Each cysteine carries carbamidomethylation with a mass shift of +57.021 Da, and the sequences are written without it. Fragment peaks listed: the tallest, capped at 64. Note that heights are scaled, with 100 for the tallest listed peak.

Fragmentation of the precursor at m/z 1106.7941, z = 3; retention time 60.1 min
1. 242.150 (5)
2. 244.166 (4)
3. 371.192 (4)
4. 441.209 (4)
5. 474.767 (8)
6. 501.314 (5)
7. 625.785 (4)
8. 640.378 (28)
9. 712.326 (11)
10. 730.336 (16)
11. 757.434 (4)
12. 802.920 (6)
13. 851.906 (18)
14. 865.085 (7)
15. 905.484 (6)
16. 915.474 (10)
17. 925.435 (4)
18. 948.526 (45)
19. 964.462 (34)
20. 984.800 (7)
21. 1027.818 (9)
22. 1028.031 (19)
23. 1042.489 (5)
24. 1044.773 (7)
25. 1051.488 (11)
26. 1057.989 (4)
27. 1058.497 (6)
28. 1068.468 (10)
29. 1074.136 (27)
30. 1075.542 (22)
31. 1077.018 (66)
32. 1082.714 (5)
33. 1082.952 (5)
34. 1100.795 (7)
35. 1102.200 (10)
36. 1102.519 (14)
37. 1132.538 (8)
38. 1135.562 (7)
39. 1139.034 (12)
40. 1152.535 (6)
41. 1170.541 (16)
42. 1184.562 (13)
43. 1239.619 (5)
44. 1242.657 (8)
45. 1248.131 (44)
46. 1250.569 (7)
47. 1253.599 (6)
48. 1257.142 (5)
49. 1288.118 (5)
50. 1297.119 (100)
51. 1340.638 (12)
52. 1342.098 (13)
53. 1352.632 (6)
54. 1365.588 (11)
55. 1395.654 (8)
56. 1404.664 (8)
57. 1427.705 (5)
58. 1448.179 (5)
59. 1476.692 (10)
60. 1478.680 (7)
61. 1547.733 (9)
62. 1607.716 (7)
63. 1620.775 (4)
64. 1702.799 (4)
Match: ADGS[Phospho]GGENQERSSDQIELDDDDFQETRPK
Confidence in the match: possible
Other contenders: ADGSGGENQERSS[Phospho]DQIELDDDDFQETRPK (unlikely); ADGSGGENQERS[Phospho]SDQIELDDDDFQETRPK (unlikely)
The peaks do not settle the modification site.
Protein's organism: Arabidopsis thaliana
Precursor neutral mass: 3317.360 Da
Interpreted peaks (top candidate):
  244.166 y2
  501.314 y4
  905.484 y7
  1250.569 y10
  625.785 y10++
  1365.588 y11
  1478.680 y12
  1607.716 y13
  1044.773 y27+++
  1702.799 y14-H2O
  851.906 y14-H2O++
  1074.136 p-H3PO4+++
  1100.795 p-H2O+++

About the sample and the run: Material from Arabidopsis thaliana was analysed. Recorded for this sample: strain: Col-0; genotype: wild type; material: root; treatment: abscisic acid (ABA); dose: 50 µM; time: 0 min; extract: phosphopeptide enrichment (HAMMOC). The protease here was trypsin. Acquisition details: instrument Q Exactive, fragmentation HCD.